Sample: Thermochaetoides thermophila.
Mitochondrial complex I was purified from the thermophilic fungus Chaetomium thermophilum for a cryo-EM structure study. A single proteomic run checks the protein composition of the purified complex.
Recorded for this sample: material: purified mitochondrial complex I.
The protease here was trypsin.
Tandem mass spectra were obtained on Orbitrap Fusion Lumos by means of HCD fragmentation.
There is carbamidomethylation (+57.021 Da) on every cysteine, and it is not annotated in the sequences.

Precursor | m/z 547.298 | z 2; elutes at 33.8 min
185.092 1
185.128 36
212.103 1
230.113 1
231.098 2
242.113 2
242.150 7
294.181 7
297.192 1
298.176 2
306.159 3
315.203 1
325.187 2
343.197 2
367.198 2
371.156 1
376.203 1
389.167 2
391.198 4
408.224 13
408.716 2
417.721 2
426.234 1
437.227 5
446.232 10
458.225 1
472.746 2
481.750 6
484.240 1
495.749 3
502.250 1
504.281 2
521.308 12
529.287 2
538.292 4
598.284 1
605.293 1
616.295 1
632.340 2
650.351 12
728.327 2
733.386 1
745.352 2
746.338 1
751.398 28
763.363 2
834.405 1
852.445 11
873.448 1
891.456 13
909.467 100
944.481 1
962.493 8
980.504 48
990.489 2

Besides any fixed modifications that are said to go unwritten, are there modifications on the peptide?
No modifications to list.

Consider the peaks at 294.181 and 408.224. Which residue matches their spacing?
The two peaks differ by 114.043; this matches asparagine (N), residue mass 114.043.

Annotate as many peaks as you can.
185.128 b2, 212.103 internal AGT-H2O, 230.113 internal AGT, 231.098 internal TE, 242.150 b3, 294.181 y2, 315.203 a4, 325.187 b4-H2O, 343.197 b4, 367.198 y6-H2O(2+), 376.203 y6(2+), 389.167 internal GTTE, 391.198 y3-NH3, 408.224 y3, 417.721 y7-H2O(2+), 426.234 b5-H2O, 446.232 y8-H2O(2+), 458.225 internal TELN, 481.750 y9-H2O(2+), 504.281 y4-NH3, 521.308 y4, 538.292 p-H2O(2+), 632.340 y5-H2O, 650.351 y5, 733.386 y6-H2O, 751.398 y6, 852.445 y7, 891.456 y8-H2O, 909.467 y8, 962.493 y9-H2O, 980.504 y9

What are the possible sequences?
LAGTTELNFK
Chance of being right: 0.99

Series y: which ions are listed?
y2, y3, y4, y5, y6, y7, y8 and y9.

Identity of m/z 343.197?
The signal at m/z 343.197 is annotated b4: the first 4 residues (LAGT), charge 1+.

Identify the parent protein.
PH domain-containing protein (CTHT_0043960, G0S8Z2, Chaetomium thermophilum), residues 445 to 454.